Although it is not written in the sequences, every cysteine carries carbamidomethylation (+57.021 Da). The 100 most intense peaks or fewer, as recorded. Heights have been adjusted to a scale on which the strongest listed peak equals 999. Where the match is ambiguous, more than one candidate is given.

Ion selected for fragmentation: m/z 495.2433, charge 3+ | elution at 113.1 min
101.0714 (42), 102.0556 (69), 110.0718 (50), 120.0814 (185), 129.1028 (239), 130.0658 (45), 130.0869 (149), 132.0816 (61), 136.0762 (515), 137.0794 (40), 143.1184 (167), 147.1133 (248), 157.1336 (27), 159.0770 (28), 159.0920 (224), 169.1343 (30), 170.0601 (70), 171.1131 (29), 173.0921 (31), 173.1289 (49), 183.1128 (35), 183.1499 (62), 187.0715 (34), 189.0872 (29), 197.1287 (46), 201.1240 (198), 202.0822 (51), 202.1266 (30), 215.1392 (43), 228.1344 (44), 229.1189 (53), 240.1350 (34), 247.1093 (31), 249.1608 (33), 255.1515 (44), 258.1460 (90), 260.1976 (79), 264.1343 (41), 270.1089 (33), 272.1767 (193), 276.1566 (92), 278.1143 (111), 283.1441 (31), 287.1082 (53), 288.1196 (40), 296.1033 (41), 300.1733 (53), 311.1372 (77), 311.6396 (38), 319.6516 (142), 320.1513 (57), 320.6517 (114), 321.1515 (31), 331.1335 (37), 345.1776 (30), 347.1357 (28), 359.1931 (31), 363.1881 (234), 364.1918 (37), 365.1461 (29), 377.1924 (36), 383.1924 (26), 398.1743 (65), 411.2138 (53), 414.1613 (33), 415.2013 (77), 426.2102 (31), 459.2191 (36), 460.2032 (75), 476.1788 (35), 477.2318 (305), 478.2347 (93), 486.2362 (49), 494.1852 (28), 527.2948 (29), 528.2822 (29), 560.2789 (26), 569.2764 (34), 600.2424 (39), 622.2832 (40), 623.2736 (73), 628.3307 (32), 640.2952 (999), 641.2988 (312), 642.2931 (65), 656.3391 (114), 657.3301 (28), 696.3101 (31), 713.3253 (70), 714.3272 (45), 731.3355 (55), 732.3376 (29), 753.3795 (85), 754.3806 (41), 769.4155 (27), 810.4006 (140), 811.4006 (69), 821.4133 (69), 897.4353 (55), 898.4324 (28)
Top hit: WIDATSGIYNSEK
Probability correct: 99%
Chemical formula: C66H98N16O23
Monoisotopic mass: 1482.6991 Da
Error: +6.1 ppm
Matched intensity: 71%
Bond coverage: 11 of 12
Source protein: LIM domain only protein 7 (LMO7, Q8WWI1)
Location: 1134-1146
Protein's organism: Homo sapiens
Stretches of unproven order: W1-I2
Matched peaks:
640.2952 y5
136.0762 imm. Y
641.2988 y5 13C
477.2318 y4
147.1133 y1
129.1028 y1-H2O
363.1881 y3
159.0920 imm. W
201.1240 int. ID-CO
272.1767 a2
143.1184 int. GI-CO
130.0869 y1-NH3
810.4006 y7
278.1143 int. YN
478.2347 int. IYNS
276.1566 y2
258.1460 y2-H2O
753.3795 y6
415.2013 b3
460.2032 y4-NH3
623.2736 y5-NH3
713.3253 b7-H2O
102.0556 imm. E
811.4006 y7 13C
731.3355 b7
897.4353 y8
300.1733 b2
229.1189 int. ID
202.0822 int. NS
486.2362 b4
714.3272 b7-H2O 13C
754.3806 y6 13C
288.1196 int. DAT
622.2832 y5-H2O
137.0794 imm. Y 13C
364.1918 y3 13C
377.1924 y6++
459.2191 y4-H2O
187.0715 int. DA
569.2764 b5-H2O
270.1089 int. DAT-H2O
359.1931 int. TSGI
173.0921 y3-H2O++
345.1776 y3-H2O
202.1266 int. ID-CO 13C
365.1461 int. YNS
732.3376 b7 13C
171.1131 int. GI
189.0872 int. TS
159.0770 int. DA-CO
898.4324 y8 13C
347.1357 int. YNS-H2O

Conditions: Sample organism: Homo sapiens. Conditions of this sample: material: colorectal tissue, microdissected cells (FFPE); clinical group: adenoma. The proteins had been digested by trypsin. Fragmentation was done with HCD.